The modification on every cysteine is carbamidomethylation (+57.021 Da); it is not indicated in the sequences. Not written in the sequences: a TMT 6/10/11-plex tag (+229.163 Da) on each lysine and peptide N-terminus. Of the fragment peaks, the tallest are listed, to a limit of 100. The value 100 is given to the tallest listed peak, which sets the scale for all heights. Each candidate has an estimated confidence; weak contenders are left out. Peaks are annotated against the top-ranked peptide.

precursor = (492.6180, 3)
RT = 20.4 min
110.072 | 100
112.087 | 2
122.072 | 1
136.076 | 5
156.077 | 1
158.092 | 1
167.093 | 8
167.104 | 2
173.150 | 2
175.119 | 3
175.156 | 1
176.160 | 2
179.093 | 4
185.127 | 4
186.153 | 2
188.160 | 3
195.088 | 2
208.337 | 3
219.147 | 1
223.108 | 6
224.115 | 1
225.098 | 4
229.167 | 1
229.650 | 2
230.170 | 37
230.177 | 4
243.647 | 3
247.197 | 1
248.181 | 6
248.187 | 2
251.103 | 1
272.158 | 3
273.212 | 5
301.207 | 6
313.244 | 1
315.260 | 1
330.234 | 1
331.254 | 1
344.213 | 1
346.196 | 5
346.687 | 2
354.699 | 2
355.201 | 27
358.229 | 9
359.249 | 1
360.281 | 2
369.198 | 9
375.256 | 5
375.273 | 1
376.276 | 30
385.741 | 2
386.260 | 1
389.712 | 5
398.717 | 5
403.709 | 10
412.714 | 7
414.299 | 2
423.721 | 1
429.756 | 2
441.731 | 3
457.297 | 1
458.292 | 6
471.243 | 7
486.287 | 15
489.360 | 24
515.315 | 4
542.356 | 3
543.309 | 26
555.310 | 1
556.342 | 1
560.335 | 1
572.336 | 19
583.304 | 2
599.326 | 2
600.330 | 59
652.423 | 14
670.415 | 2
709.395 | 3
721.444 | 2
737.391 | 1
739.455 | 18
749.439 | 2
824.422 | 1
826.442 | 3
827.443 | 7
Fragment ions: {"y1 +K": 376.276, "y2 +L": 489.360, "y3 +Y": 652.423, "y4 +S": 739.455, "b1 +A": 301.207, "b2 +G": 358.229, "b3 +Q": 486.287, "b4 +G": 543.309, "b5 +G": 600.330, "b6 +H": 737.391, "b6^2+": 369.198, "b7 +S": 824.422, "b7^2+": 412.714, "y1-NH3": 359.249, "y4-H2O": 721.444, "y5-H2O^2+": 429.756, "b5-NH3": 583.304, "b7-H2O^2+": 403.709, "a1": 273.212, "a2": 330.234, "a3": 458.292, "a4": 515.315, "a5": 572.336, "a6": 709.395, "GH-CO internal": 167.093, "GH internal": 195.088, "SY-CO internal": 223.108, "HS internal": 225.098, "SY internal": 251.103, "immonium H": 110.072, "immonium Y": 136.076, "intact tag": 230.170}
Sequence: AGQGGHSYLK
Match confidence: high
Mods: only the fixed ones | Theoretical neutral mass: 1474.8298 Da | Precursor error: +1.6 ppm | Explained intensity: 74% | Cleavages seen: 9 of 9 | From protein: Magnesium transporter NIPA3 (NIPAL1, Q6NVV3) | Residues: 104-113 | Observed mass: 1474.832 Da | Residues the ladder does not order: none

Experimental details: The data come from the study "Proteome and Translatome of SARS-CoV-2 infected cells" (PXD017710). Organism of origin: Homo sapiens. The sample: run type: fraction series; material: cells; fraction: 5. Enzymatic digestion was performed using trypsin. The measurements used Q Exactive HF as the mass spectrometer and HCD for fragmentation.